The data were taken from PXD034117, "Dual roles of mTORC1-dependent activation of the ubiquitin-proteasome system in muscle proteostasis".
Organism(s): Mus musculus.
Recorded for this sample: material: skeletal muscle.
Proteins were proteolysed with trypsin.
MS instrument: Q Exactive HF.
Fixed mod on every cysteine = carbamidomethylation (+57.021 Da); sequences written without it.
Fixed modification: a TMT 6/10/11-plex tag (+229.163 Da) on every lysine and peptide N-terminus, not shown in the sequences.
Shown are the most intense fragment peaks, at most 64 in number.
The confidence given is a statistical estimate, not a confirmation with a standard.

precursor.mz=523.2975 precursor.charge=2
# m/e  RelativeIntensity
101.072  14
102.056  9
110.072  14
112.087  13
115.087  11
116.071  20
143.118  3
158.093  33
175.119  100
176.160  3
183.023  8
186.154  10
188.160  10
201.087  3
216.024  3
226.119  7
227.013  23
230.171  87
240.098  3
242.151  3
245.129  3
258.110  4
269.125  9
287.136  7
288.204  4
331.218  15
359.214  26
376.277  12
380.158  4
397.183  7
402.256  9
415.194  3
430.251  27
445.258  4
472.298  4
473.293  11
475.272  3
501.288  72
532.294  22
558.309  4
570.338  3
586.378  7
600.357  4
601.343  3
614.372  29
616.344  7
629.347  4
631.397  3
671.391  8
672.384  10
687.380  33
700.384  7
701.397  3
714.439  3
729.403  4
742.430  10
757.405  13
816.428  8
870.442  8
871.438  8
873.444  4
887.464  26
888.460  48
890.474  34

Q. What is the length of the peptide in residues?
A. The peptide has 7 residues.

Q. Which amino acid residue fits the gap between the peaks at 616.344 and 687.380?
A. The interval measures 71.036 and matches alanine (A), residue mass 71.037.

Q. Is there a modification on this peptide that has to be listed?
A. No.

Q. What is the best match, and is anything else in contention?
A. EAALQER, very high

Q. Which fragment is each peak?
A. 101.072 imm. Q, 102.056 imm. E, 112.087 imm. R-NH3, 158.093 y1-NH3, 175.119 y1, 230.171 cleaved tag, 240.098 int. QE-H2O, 242.151 int. LQ, 258.110 int. QE, 287.136 y2-NH3, 331.218 a1, 359.214 b1, 402.256 a2, 415.194 y3-NH3, 430.251 b2, 473.293 a3, 501.288 b3, 586.378 a4, 614.372 b4, 616.344 y5, 687.380 y6, 714.439 a5, 742.430 b5
Looks chimeric with: GSTGPAGIR, charge 2, m/z 522.81; its peaks: 288.204 y2, 475.272 b3, 532.294 b4, 570.338 y6, 629.347 b5, 700.384 b6, 757.405 b7